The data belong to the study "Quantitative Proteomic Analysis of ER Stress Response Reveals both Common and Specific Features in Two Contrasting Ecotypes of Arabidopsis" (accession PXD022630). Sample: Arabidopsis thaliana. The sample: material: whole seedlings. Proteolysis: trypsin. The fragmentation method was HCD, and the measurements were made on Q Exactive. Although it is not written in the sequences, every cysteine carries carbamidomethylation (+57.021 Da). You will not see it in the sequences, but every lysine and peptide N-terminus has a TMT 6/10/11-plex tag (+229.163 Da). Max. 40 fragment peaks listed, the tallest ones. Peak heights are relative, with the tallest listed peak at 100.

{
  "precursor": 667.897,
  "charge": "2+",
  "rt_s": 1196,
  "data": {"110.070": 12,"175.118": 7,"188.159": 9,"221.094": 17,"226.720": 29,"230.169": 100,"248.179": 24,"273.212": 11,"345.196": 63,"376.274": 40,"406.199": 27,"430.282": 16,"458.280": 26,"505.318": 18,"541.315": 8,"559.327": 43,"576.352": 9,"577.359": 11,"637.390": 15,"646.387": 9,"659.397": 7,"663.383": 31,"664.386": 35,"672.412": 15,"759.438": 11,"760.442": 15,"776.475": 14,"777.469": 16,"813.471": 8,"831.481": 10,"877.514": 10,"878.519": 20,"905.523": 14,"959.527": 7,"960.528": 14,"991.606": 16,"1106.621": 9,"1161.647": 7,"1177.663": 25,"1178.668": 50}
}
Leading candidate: DLTISAEK
Confidence: 99%
Modified residues: only the fixed ones; Monoisotopic mass: 1333.7859 Da; Neutral mass: 1333.779 Da; Stretches of unproven order: none
Matched peaks:
mz,ion
230.169,tag ion
345.196,b1
559.327,b3
376.274,y1
663.383,y4
458.280,b2
505.318,y2
430.282,a2
672.412,b4
776.475,y5
759.438,b5
877.514,y6
576.352,y3
541.315,b3-18
959.527,b7